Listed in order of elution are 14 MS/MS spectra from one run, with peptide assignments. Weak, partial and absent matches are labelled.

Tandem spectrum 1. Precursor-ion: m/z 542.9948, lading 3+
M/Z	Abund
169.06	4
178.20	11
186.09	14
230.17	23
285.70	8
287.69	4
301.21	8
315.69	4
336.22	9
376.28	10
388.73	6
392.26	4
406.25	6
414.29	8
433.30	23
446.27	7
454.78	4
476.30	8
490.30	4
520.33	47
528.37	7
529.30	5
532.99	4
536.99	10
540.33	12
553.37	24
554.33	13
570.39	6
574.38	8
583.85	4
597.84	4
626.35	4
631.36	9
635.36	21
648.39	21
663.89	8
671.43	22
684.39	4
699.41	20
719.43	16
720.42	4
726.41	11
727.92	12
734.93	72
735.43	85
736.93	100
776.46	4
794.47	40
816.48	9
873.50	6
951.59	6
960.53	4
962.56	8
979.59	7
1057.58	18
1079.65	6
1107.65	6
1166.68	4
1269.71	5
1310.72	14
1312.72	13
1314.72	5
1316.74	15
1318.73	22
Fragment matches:
| m/z | ion |
|---|---|
| 376.28 | y1 |
| 433.30 | y2 |
| 520.33 | y3 |
| 648.39 | y4 |
| 719.43 | y5 |
| 816.48 | y6 |
| 873.50 | y7 |
| 960.53 | y8 |
| 1057.58 | y9 |
| 529.30 | y9++ |
| 663.89 | y11++ |
| 301.21 | b1 |
| 414.29 | b2 |
| 570.39 | b3 |
| 285.70 | b3++ |
| 406.25 | b6++ |
| 454.78 | b7++ |
| 979.59 | b8 |
| 490.30 | b8++ |
| 1107.65 | b9 |
| 554.33 | b9++ |
| 597.84 | b10++ |
| 626.35 | b11++ |
| 631.36 | y4-NH3 |
| 315.69 | y4-H2O++ |
| 553.37 | b3-NH3 |
| 794.47 | b6-NH3 |
| 446.27 | b7-NH3++ |
| 962.56 | b8-NH3 |
| 951.59 | a8 |
| 1079.65 | a9 |
| 536.99 | p-H2O+++ |
| 230.17 | whole tag |
Suggested sequence: [+229.1629]-ALRPSGPAQSGK[+229.1629]
Conf.: 99%
Calculated mass: 1625.9619 Da; Precursor error: +0.4 ppm; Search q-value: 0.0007

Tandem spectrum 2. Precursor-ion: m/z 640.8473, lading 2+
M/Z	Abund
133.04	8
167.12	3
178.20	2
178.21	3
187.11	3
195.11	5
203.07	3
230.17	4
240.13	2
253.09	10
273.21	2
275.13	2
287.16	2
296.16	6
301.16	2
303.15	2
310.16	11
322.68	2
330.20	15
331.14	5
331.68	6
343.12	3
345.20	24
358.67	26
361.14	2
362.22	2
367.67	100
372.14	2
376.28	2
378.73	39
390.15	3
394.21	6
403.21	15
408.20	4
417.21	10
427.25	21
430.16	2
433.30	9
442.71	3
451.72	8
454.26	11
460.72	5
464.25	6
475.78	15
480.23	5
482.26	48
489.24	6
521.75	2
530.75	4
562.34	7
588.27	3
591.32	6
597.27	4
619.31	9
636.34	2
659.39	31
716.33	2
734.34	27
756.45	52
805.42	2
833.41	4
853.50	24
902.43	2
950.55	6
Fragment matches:
| m/z | ion |
|---|---|
| 376.28 | y1 |
| 433.30 | y2 |
| 562.34 | y3 |
| 659.39 | y4 |
| 756.45 | y5 |
| 378.73 | y5++ |
| 853.50 | y6 |
| 427.25 | y6++ |
| 950.55 | y7 |
| 475.78 | y7++ |
| 331.14 | b3 |
| 303.15 | a3 |
| 133.04 | immonium C(cam) |
| 230.17 | whole tag |
Suggested sequence: LGC[+57.0215]PPPPEGK[+229.1629]
Conf.: 99%
Calculated mass: 1279.6797 Da; Precursor error: +0.2 ppm; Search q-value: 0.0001

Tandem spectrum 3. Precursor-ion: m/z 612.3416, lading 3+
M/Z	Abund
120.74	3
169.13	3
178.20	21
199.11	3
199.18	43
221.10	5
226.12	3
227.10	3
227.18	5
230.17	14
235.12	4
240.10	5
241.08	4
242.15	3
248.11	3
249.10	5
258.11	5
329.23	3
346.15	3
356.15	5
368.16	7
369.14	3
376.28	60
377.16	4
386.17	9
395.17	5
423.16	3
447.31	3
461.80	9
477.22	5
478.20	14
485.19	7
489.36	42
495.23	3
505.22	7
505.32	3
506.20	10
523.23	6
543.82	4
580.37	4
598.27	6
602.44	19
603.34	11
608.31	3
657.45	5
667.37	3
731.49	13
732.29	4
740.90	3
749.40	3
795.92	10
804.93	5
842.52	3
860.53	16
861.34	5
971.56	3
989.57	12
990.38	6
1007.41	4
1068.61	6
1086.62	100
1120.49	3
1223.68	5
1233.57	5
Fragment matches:
| m/z | ion |
|---|---|
| 376.28 | y1 |
| 489.36 | y2 |
| 602.44 | y3 |
| 731.49 | y4 |
| 860.53 | y5 |
| 989.57 | y6 |
| 1086.62 | y7 |
| 543.82 | y7++ |
| 1223.68 | y8 |
| 740.90 | y10++ |
| 804.93 | y11++ |
| 227.18 | b2 |
| 749.40 | b6 |
| 1233.57 | b10 |
| 842.52 | y5-H2O |
| 971.56 | y6-H2O |
| 1068.61 | y7-H2O |
| 603.34 | y8-H2O++ |
| 667.37 | y9-H2O++ |
| 795.92 | y11-H2O++ |
| 199.18 | a2 |
| 199.11 | internal PE-CO |
| 227.10 | internal PE |
| 235.12 | internal HP |
| 240.10 | internal QE-H2O |
| 242.15 | internal IQ |
| 258.11 | internal QE |
| 356.15 | internal PEE |
| 368.16 | internal QEQ-H2O |
| 377.16 | internal EQH-H2O |
| 386.17 | internal QEQ |
| 395.17 | internal EQH |
| 485.19 | internal PEEE |
| 523.23 | internal QEQH |
| 598.27 | internal PEEEL |
| 230.17 | whole tag |
Suggested sequence: LIQEQHPEEELIK[+229.1629]
Conf.: 99%
Calculated mass: 1834.0039 Da; Precursor error: -0.5 ppm; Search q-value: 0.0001

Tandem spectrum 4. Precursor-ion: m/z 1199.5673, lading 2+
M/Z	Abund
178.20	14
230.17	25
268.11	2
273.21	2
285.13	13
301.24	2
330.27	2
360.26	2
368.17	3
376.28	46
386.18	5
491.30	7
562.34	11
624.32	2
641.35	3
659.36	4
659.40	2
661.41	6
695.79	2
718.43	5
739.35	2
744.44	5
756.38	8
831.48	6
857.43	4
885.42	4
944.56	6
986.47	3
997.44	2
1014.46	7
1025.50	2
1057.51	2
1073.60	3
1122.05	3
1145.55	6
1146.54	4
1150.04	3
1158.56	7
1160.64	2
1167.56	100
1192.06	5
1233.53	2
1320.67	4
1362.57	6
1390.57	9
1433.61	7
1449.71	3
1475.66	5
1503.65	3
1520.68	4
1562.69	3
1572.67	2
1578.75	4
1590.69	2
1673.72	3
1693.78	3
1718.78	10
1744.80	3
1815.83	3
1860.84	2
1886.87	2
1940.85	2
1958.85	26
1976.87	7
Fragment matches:
| m/z | ion |
|---|---|
| 376.28 | y1 |
| 491.30 | y2 |
| 562.34 | y3 |
| 661.41 | y4 |
| 1057.51 | y16++ |
| 285.13 | b2 |
| 386.18 | b3 |
| 641.35 | b5 |
| 756.38 | b6 |
| 885.42 | b7 |
| 1014.46 | b8 |
| 1390.57 | b11 |
| 695.79 | b11++ |
| 1503.65 | b12 |
| 1590.69 | b13 |
| 744.44 | y5-CH4SO |
| 831.48 | y6-CH4SO |
| 944.56 | y7-CH4SO |
| 1073.60 | y8-CH4SO |
| 1160.64 | y9-CH4SO |
| 1320.67 | y10-CH4SO |
| 1449.71 | y11-CH4SO |
| 1578.75 | y12-CH4SO |
| 1693.78 | y13-CH4SO |
| 1025.50 | y16-CH4SO++ |
| 368.17 | b3-H2O |
| 624.32 | b5-NH3 |
| 739.35 | b6-NH3 |
| 997.44 | b8-NH3 |
| 1572.67 | b13-H2O |
| 1673.72 | b14-CH4SO |
| 1958.85 | b17-CH4SO |
| 857.43 | a7 |
| 986.47 | a8 |
| 1362.57 | a11 |
| 1475.66 | a12 |
| 1562.69 | a13 |
| 1167.56 | p-CH4SO++ |
| 230.17 | whole tag |
Suggested sequence: FHTVRDEEC[+57.0215]SELSM[+15.9949]VADK[+229.1629]
Conf.: 99%
Calculated mass: 2397.1144 Da; Precursor error: +2.4 ppm; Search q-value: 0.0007

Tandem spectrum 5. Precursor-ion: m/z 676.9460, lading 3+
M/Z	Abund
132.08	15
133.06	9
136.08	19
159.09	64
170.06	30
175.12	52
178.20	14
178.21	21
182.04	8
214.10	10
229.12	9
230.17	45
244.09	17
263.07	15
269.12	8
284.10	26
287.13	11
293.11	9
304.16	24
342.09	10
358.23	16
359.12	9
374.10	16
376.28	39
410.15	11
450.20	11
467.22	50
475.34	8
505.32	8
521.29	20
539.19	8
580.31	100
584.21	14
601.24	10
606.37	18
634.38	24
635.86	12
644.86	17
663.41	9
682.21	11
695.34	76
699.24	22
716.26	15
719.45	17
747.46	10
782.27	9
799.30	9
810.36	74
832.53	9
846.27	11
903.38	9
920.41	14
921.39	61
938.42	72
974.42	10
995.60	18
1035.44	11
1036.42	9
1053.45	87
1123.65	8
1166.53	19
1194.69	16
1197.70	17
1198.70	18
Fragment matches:
| m/z | ion |
|---|---|
| 175.12 | y1 |
| 304.16 | y2 |
| 467.22 | y3 |
| 580.31 | y4 |
| 695.34 | y5 |
| 810.36 | y6 |
| 938.42 | y7 |
| 1053.45 | y8 |
| 1166.53 | y9 |
| 601.24 | b5 |
| 716.26 | b6 |
| 287.13 | y2-NH3 |
| 450.20 | y3-NH3 |
| 920.41 | y7-H2O |
| 921.39 | y7-NH3 |
| 1035.44 | y8-H2O |
| 1036.42 | y8-NH3 |
| 284.10 | b2-NH3 |
| 584.21 | b5-NH3 |
| 699.24 | b6-NH3 |
| 799.30 | b7-CH4SO |
| 846.27 | b7-NH3 |
| 229.12 | internal ID |
| 244.09 | internal NE |
| 263.07 | internal DM[+15.9949] |
| 293.11 | internal YE |
| 359.12 | internal NED |
| 136.08 | immonium Y |
| 159.09 | immonium W |
Suggested sequence: WNGNEDM[+15.9949]IDQDDLYER
Conf.: 99%
Calculated mass: 2027.8167 Da; Precursor error: -0.3 ppm; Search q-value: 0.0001

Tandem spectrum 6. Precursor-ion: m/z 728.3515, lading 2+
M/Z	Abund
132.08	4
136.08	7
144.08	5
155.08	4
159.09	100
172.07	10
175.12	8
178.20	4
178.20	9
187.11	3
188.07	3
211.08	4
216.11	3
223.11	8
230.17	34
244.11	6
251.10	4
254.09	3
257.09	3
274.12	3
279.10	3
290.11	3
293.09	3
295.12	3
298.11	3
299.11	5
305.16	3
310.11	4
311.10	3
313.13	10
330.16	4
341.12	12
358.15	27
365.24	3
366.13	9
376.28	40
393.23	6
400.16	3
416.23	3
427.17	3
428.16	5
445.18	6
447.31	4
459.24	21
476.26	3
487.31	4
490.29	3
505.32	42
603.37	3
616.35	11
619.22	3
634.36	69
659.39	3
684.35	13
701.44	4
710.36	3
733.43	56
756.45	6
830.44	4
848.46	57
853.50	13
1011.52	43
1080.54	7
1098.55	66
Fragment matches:
| m/z | ion |
|---|---|
| 376.28 | y1 |
| 505.32 | y2 |
| 634.36 | y3 |
| 733.43 | y4 |
| 848.46 | y5 |
| 1011.52 | y6 |
| 1098.55 | y7 |
| 172.07 | b2 |
| 358.15 | b3 |
| 445.18 | b4 |
| 487.31 | y2-H2O |
| 616.35 | y3-H2O |
| 830.44 | y5-H2O |
| 1080.54 | y7-H2O |
| 341.12 | b3-NH3 |
| 427.17 | b4-H2O |
| 428.16 | b4-NH3 |
| 144.08 | a2 |
| 330.16 | a3 |
| 216.11 | internal GW-CO |
| 223.11 | internal SY-CO |
| 244.11 | internal GW |
| 251.10 | internal SY |
| 274.12 | internal WS |
| 279.10 | internal YD |
| 366.13 | internal SYD |
| 136.08 | immonium Y |
| 159.09 | immonium W |
| 230.17 | whole tag |
Suggested sequence: NGWSYDVEEK[+229.1629]
Conf.: 99%
Calculated mass: 1454.6881 Da; Precursor error: +0.3 ppm; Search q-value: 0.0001

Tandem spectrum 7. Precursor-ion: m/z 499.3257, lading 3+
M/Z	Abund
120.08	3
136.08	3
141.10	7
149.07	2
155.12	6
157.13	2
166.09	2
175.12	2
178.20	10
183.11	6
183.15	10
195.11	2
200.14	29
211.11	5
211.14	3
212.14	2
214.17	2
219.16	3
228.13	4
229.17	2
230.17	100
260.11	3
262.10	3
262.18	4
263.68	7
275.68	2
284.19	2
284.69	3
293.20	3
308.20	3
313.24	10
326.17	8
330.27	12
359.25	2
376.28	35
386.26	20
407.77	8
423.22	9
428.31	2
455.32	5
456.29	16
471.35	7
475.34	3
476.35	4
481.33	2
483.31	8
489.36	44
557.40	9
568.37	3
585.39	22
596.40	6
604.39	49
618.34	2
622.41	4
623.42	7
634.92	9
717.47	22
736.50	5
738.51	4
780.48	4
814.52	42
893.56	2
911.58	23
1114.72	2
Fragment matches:
| m/z | ion |
|---|---|
| 376.28 | y1 |
| 489.36 | y2 |
| 604.39 | y3 |
| 717.47 | y4 |
| 814.52 | y5 |
| 407.77 | y5++ |
| 911.58 | y6 |
| 456.29 | y6++ |
| 634.92 | y7++ |
| 228.13 | b2 |
| 585.39 | b3 |
| 293.20 | b3++ |
| 359.25 | y1-NH3 |
| 471.35 | y2-H2O |
| 893.56 | y6-H2O |
| 211.11 | b2-NH3 |
| 568.37 | b3-NH3 |
| 284.19 | b3-H2O++ |
| 284.69 | b3-NH3++ |
| 200.14 | a2 |
| 557.40 | a3 |
| 183.15 | internal PL-CO |
| 195.11 | internal PP |
| 211.14 | internal PL |
| 308.20 | internal PPL |
| 326.17 | internal PLD |
| 423.22 | internal PPLD |
| 455.32 | internal K[+229.1629]P |
| 230.17 | whole tag |
Suggested sequence: NIK[+229.1629]PPLDLK[+229.1629]
Conf.: 99%
Calculated mass: 1494.9539 Da; Precursor error: +0.9 ppm; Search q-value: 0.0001

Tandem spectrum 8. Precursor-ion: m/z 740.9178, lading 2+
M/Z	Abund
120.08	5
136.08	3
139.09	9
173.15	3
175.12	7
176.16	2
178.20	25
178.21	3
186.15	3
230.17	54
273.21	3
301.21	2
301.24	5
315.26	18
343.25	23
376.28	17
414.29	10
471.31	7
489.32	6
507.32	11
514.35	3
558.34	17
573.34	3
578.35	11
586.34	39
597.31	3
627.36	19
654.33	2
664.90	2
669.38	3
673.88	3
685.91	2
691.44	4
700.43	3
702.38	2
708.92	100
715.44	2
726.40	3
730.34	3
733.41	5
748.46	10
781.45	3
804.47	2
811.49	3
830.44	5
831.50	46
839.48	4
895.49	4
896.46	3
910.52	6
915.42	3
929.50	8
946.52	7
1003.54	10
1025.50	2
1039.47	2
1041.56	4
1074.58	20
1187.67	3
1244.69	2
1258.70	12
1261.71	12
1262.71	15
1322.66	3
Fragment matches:
| m/z | ion |
|---|---|
| 376.28 | y1 |
| 507.32 | y2 |
| 578.35 | y3 |
| 691.44 | y4 |
| 748.46 | y5 |
| 895.49 | y6 |
| 343.25 | b1 |
| 414.29 | b2 |
| 471.31 | b3 |
| 586.34 | b4 |
| 831.50 | y6-CH4SO |
| 946.52 | y7-CH4SO |
| 1003.54 | y8-CH4SO |
| 1074.58 | y9-CH4SO |
| 669.38 | b5-CH4SO |
| 726.40 | b6-CH4SO |
| 839.48 | b7-CH4SO |
| 910.52 | b8-CH4SO |
| 1041.56 | b9-CH4SO |
| 315.26 | a1 |
| 558.34 | a4 |
| 708.92 | p-CH4SO++ |
| 230.17 | whole tag |
Suggested sequence: [+229.1629]-IAGN[+0.9840]M[+15.9949]GLAMK[+229.1629]
Conf.: 99%
Calculated mass: 1479.8195 Da; Precursor error: +1.0 ppm; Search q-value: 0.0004

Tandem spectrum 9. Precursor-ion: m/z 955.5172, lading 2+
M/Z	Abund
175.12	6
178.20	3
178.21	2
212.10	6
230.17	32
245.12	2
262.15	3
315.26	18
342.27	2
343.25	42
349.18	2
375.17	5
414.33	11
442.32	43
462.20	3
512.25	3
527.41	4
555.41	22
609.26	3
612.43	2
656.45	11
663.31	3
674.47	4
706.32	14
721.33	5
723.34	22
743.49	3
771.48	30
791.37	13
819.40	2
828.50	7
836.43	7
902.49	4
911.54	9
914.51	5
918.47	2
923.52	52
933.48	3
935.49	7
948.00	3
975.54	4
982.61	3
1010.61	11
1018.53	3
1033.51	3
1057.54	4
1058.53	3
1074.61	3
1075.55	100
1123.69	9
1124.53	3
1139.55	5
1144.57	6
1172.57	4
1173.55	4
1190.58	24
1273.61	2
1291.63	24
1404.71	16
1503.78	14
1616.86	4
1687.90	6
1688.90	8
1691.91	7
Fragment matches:
| m/z | ion |
|---|---|
| 175.12 | y1 |
| 262.15 | y2 |
| 349.18 | y3 |
| 512.25 | y4 |
| 723.34 | y6 |
| 836.43 | y7 |
| 935.49 | y8 |
| 1139.55 | y10 |
| 343.25 | b1 |
| 442.32 | b2 |
| 555.41 | b3 |
| 656.45 | b4 |
| 771.48 | b5 |
| 828.50 | b6 |
| 975.54 | b7 |
| 1074.61 | b8 |
| 245.12 | y2-NH3 |
| 609.26 | y5-NH3 |
| 706.32 | y6-NH3 |
| 819.40 | y7-NH3 |
| 918.47 | y8-NH3 |
| 1018.53 | y9-CH4SO |
| 1075.55 | y10-CH4SO |
| 1190.58 | y11-CH4SO |
| 1291.63 | y12-CH4SO |
| 1404.71 | y13-CH4SO |
| 1503.78 | y14-CH4SO |
| 911.54 | b7-CH4SO |
| 1010.61 | b8-CH4SO |
| 1123.69 | b9-CH4SO |
| 315.26 | a1 |
| 414.33 | a2 |
| 527.41 | a3 |
| 743.49 | a5 |
| 923.52 | p-CH4SO++ |
| 375.17 | internal PNY |
| 462.20 | internal PNYS |
| 230.17 | whole tag |
Suggested sequence: [+229.1629]-LVITN[+0.9840]GM[+15.9949]VIPNYSSR
Conf.: 99%
Calculated mass: 1909.0182 Da; Precursor error: +0.9 ppm; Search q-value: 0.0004

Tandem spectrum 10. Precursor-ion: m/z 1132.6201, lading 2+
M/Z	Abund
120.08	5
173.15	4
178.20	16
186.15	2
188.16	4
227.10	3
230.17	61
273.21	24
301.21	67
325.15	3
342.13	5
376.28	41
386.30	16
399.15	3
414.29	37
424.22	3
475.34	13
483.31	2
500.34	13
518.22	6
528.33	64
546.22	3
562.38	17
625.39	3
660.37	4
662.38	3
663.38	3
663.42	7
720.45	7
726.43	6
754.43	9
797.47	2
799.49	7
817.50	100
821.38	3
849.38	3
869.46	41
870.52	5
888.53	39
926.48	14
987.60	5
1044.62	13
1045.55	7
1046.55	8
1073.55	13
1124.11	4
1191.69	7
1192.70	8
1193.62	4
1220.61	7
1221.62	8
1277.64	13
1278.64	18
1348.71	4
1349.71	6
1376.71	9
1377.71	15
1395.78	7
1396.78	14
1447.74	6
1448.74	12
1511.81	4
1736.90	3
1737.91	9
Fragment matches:
| m/z | ion |
|---|---|
| 376.28 | y1 |
| 475.34 | y2 |
| 562.38 | y3 |
| 663.42 | y4 |
| 720.45 | y5 |
| 817.50 | y6 |
| 888.53 | y7 |
| 987.60 | y8 |
| 1044.62 | y9 |
| 1191.69 | y10 |
| 1395.78 | y12 |
| 1736.90 | y15 |
| 301.21 | b1 |
| 414.29 | b2 |
| 528.33 | b3 |
| 625.39 | b4 |
| 754.43 | b5 |
| 869.46 | b6 |
| 926.48 | b7 |
| 1073.55 | b8 |
| 1220.61 | b9 |
| 1277.64 | b10 |
| 1376.71 | b11 |
| 1447.74 | b12 |
| 799.49 | y6-H2O |
| 870.52 | y7-H2O |
| 273.21 | a1 |
| 386.30 | a2 |
| 500.34 | a3 |
| 726.43 | a5 |
| 1045.55 | a8 |
| 1348.71 | a11 |
| 1124.11 | p-NH3++ |
| 227.10 | internal PE |
| 342.13 | internal PEN[+0.9840] |
| 399.15 | internal PEN[+0.9840]G |
| 546.22 | internal PEN[+0.9840]GF |
| 120.08 | immonium F |
| 230.17 | whole tag |
| 1046.55 | a8 iso1 |
| 1192.70 | y10 iso1 |
| 1221.62 | b9 iso1 |
| 1278.64 | b10 iso1 |
| 1349.71 | a11 iso1 |
Suggested sequence: [+229.1629]-AINPEN[+0.9840]GFFGVAPGTSVK[+229.1629]
Conf.: 99%
Calculated mass: 2263.2254 Da; Precursor error: +0.1 ppm; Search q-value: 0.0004

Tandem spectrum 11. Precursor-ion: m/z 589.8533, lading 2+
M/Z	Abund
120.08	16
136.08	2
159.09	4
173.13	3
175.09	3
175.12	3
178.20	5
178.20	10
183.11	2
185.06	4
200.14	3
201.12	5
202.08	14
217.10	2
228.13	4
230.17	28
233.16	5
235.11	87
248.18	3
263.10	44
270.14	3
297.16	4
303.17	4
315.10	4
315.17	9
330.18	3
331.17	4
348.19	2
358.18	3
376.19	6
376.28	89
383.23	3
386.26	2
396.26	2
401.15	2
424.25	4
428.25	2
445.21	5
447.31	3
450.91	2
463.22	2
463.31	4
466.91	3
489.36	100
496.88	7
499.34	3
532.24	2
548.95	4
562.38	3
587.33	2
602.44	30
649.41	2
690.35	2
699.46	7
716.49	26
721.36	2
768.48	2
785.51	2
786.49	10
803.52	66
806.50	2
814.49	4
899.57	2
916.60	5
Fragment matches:
| m/z | ion |
|---|---|
| 376.28 | y1 |
| 489.36 | y2 |
| 602.44 | y3 |
| 716.49 | y4 |
| 803.52 | y5 |
| 916.60 | y6 |
| 263.10 | b2 |
| 376.19 | b3 |
| 463.22 | b4 |
| 690.35 | b6 |
| 699.46 | y4-NH3 |
| 785.51 | y5-H2O |
| 786.49 | y5-NH3 |
| 899.57 | y6-NH3 |
| 358.18 | b3-H2O |
| 445.21 | b4-H2O |
| 235.11 | a2 |
| 348.19 | a3 |
| 173.13 | internal IS-CO |
| 183.11 | internal IS-H2O |
| 200.14 | internal NL-CO |
| 201.12 | internal IS |
| 202.08 | internal SN |
| 228.13 | internal NL |
| 297.16 | internal ISN-H2O |
| 315.17 | internal ISN |
| 428.25 | internal ISNL |
| 120.08 | immonium F |
| 230.17 | whole tag |
Suggested sequence: DFISNLLK[+229.1629]
Conf.: 99%
Calculated mass: 1177.6910 Da; Precursor error: +0.9 ppm; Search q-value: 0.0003

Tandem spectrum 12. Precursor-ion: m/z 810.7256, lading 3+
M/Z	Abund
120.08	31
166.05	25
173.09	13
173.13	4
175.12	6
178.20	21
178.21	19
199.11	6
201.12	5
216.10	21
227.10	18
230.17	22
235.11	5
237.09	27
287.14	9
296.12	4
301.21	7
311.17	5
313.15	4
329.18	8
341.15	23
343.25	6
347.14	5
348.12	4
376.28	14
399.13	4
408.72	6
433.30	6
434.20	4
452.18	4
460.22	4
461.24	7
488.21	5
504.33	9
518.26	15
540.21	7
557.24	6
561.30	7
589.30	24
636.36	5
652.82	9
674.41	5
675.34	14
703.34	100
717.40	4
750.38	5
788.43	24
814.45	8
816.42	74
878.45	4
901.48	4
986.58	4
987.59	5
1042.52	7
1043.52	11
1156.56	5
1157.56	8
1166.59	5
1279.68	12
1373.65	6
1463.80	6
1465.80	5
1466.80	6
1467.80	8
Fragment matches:
| m/z | ion |
|---|---|
| 166.05 | y1 |
| 237.09 | y2 |
| 452.18 | y4 |
| 301.21 | b1 |
| 461.24 | b2 |
| 518.26 | b3 |
| 589.30 | b4 |
| 703.34 | b5 |
| 816.42 | b6 |
| 1042.52 | b8 |
| 1156.56 | b9 |
| 173.09 | y2-CH4SO |
| 347.14 | y3-H2O |
| 348.12 | y3-NH3 |
| 561.30 | a4 |
| 675.34 | a5 |
| 788.43 | a6 |
| 173.13 | internal SI-CO |
| 199.11 | internal PE-CO |
| 201.12 | internal SI |
| 216.10 | internal SQ |
| 227.10 | internal PE |
| 235.11 | internal FS |
| 287.14 | internal SQA |
| 311.17 | internal ISQ-H2O |
| 329.18 | internal ISQ |
| 341.15 | internal PEN |
| 434.20 | internal FSQA |
| 488.21 | internal PENF |
| 120.08 | immonium F |
| 230.17 | whole tag |
Suggested sequence: [+229.1629]-AC[+57.0215]GANLPENFSISQIFSQAM[+15.9949]
Conf.: 99%
Calculated mass: 2429.1558 Da; Precursor error: -0.4 ppm; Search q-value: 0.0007

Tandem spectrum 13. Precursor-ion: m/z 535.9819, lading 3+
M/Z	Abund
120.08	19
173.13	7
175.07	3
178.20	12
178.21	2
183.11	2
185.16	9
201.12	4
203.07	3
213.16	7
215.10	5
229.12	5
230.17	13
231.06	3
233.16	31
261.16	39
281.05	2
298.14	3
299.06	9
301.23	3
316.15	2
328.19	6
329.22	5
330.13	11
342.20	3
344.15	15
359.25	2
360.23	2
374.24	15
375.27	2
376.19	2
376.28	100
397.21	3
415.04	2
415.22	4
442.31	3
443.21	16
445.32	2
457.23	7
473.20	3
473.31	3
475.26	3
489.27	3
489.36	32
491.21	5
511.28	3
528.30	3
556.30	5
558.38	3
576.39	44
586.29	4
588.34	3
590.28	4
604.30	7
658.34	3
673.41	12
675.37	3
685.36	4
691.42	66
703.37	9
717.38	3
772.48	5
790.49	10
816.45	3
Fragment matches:
| m/z | ion |
|---|---|
| 376.28 | y1 |
| 489.36 | y2 |
| 576.39 | y3 |
| 691.42 | y4 |
| 790.49 | y5 |
| 261.16 | b2 |
| 374.24 | b3 |
| 473.31 | b4 |
| 588.34 | b5 |
| 703.37 | b6 |
| 816.45 | b7 |
| 359.25 | y1-NH3 |
| 558.38 | y3-H2O |
| 673.41 | y4-H2O |
| 772.48 | y5-H2O |
| 685.36 | b6-H2O |
| 233.16 | a2 |
| 445.32 | a4 |
| 675.37 | a6 |
| 173.13 | internal SL-CO |
| 175.07 | internal DS-CO |
| 183.11 | internal SL-H2O |
| 185.16 | internal LV-CO |
| 201.12 | internal SL |
| 203.07 | internal DS |
| 213.16 | internal LV |
| 215.10 | internal VD |
| 229.12 | internal DL |
| 231.06 | internal DD |
| 298.14 | internal DSL-H2O |
| 316.15 | internal DSL |
| 328.19 | internal LVD |
| 330.13 | internal VDD |
| 344.15 | internal DDL |
| 360.23 | internal FLV |
| 415.22 | internal LVDS |
| 443.21 | internal LVDD |
| 475.26 | internal FLVD |
| 120.08 | immonium F |
| 230.17 | whole tag |
Suggested sequence: LFLVDDLVDSLK[+229.1629]
Conf.: 99%
Calculated mass: 1604.9228 Da; Precursor error: +0.7 ppm; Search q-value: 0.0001

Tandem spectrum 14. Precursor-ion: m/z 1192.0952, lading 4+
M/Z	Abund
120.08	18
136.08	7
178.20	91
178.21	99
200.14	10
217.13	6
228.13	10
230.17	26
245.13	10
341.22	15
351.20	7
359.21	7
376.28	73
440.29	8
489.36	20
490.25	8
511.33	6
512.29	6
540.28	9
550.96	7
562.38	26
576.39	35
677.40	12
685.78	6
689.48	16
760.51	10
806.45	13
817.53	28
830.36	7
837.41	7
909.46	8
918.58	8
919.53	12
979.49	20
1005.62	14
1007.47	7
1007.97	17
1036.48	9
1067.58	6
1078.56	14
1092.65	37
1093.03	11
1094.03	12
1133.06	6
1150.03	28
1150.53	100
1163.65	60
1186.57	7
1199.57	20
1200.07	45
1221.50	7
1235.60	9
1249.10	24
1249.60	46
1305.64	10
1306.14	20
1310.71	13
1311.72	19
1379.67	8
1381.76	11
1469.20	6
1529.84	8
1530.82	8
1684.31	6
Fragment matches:
| m/z | ion |
|---|---|
| 376.28 | y1 |
| 562.38 | y3 |
| 677.40 | y4 |
| 806.45 | y5 |
| 919.53 | y6 |
| 1163.65 | y8 |
| 1310.71 | y9 |
| 1381.76 | y10 |
| 359.21 | b1 |
| 837.41 | b5 |
| 979.49 | b7 |
| 1078.56 | b8 |
| 1007.47 | b16++ |
| 1150.03 | b19++ |
| 1199.57 | b20++ |
| 1249.10 | b21++ |
| 1305.64 | b22++ |
| 120.08 | immonium F |
| 136.08 | immonium Y |
| 230.17 | whole tag |
| 1007.97 | b16++ iso1 |
| 1150.53 | b19++ iso1 |
| 1200.07 | b20++ iso1 |
| 1249.60 | b21++ iso1 |
| 1306.14 | b22++ iso1 |
| 1311.72 | y9 iso1 |
Suggested sequence: [+229.1629]-EFTETAAVFEDGSREDGIDVVIFATGYSFAFPFLEDSVK[+229.1629] as its M+1 isotope
Conf.: 75%

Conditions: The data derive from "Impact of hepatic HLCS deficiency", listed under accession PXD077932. The sample is from Mus musculus. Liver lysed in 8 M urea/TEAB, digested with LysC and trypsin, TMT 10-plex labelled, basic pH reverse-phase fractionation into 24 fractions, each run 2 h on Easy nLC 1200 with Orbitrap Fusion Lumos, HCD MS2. Sample conditions: run type: fraction series; material: liver; genotype: Hlcs floxed; time: 24 h fasted; tmt mix: eGFP-injected control and iCre-injected Hlcs liver knockout; fraction: 7. Peptides were generated by digestion with trypsin. MS2 spectra: HCD, acquired on Orbitrap Fusion Lumos.